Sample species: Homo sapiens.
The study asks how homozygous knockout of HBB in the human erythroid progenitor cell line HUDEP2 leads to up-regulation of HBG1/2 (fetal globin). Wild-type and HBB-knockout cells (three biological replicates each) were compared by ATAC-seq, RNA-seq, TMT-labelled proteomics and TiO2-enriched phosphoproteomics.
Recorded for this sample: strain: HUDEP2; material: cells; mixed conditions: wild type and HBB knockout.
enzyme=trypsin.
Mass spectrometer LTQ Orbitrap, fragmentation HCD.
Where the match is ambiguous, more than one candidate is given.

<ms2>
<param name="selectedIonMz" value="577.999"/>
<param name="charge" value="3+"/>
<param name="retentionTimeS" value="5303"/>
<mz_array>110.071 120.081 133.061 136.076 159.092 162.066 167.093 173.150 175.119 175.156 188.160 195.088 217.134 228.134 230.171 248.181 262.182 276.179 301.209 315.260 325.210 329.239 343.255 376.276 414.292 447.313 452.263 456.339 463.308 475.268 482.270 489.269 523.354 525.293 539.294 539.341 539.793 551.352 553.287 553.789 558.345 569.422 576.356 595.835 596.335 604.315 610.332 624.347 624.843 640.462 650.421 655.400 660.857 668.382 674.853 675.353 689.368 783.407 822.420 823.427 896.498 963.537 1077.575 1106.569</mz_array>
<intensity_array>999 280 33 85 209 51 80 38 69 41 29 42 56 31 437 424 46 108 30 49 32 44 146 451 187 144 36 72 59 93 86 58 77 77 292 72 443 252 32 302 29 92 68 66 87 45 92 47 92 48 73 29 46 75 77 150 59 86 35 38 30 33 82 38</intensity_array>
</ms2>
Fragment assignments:
376.28  y1
539.34  y2
668.38  y3
783.41  y4
896.50  y5
343.26  b1
414.29  b2
551.35  b3
276.18  b3(2+)
650.42  b4
315.26  a1
523.35  a3
110.07  immonium H
136.08  immonium Y
159.09  immonium W
230.17  whole tag
Peptide call: [TMT6plex]-LAHVWLDEYK[TMT6plex]
Match probability: 0.99
Formula: C77[13C]8H128N16[15N]2O20; Matched intensity: 44%; Backbone bonds with an ion: 9 of 9; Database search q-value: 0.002; Source protein: Polypeptide N-acetylgalactosaminyltransferase 11 (GALNT11, Q8NCW6); Position in protein: 402-411; Organism: Homo sapiens